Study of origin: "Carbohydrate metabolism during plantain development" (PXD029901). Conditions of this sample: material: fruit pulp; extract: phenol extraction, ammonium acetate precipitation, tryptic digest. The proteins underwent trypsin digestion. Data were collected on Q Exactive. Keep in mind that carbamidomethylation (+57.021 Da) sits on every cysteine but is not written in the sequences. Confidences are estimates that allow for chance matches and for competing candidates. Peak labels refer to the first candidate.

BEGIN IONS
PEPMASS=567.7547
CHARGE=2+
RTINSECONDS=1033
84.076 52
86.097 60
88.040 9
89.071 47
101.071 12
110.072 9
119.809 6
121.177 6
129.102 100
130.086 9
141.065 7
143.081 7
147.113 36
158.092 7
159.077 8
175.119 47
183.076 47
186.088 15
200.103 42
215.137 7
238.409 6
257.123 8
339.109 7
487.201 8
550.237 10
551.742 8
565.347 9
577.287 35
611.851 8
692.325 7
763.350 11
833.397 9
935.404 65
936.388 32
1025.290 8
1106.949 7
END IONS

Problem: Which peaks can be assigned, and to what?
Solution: y1 = 175.119, y5 = 577.287, y6 = 692.325, y7 = 763.350, y9 = 935.404, b2 = 200.103, b3 = 257.123, y1-NH3 = 158.092, b2-NH3 = 183.076, QG internal = 186.088, imm(L/I) = 86.097, imm(D) = 88.040, imm(Q) = 101.071

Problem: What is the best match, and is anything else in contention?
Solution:
1. AQGDADSSLDR (99%)

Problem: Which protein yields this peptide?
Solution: 40S ribosomal protein S21 (GSMUA_193360.1, A0A804IG37, Musa acuminata), residues 60 to 70; the same sequence is also encoded elsewhere (other genes: 2).